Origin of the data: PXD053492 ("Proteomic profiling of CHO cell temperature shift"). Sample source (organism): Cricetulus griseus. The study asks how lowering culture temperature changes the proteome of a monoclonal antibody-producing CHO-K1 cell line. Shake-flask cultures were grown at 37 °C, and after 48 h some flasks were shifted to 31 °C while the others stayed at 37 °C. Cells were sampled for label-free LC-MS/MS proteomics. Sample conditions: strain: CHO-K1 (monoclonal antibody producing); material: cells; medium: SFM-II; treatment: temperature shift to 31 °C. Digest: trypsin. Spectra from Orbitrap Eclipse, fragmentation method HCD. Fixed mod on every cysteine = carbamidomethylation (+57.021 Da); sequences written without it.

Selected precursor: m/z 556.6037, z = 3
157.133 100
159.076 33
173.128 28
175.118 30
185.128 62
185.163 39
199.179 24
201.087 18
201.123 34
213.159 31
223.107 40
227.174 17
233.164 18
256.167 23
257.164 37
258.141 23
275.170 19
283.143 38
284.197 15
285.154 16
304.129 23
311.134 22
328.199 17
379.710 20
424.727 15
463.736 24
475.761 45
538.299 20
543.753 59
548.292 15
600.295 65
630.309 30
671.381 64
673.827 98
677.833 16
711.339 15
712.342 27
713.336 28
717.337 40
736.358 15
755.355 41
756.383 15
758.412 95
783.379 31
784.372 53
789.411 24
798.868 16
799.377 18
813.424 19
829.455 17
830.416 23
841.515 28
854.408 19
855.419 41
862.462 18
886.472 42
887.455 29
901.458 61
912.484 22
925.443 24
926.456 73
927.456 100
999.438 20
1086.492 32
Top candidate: ASYFICHDQGTIQK
Assignment confidence: 0.90
Modifications: only the fixed ones; Molecular formula: C73H110N20O23S; Calculated mass: 1666.7773 Da; Explained intensity: 25%; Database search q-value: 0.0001; Protein's organism: Cricetulus griseus
Identified fragments: 159.076 [b2], 258.141 [y2-17], 275.170 [y2], 304.129 [b3-18], 463.736 [y8(2+)], 543.753 [y9(2+)], 600.295 [y10(2+)], 673.827 [y11(2+)], 755.355 [y12(2+)], 789.411 [y7], 798.868 [y13(2+)], 799.377 [y13(2+) M+1], 926.456 [y8], 1086.492 [y9]
Looks chimeric with: GGLGASPLQSAR/2 at m/z 557.30, with 175.118 [y1], 285.154 [b4], 671.381 [y6], 758.412 [y7], 886.472 [y9]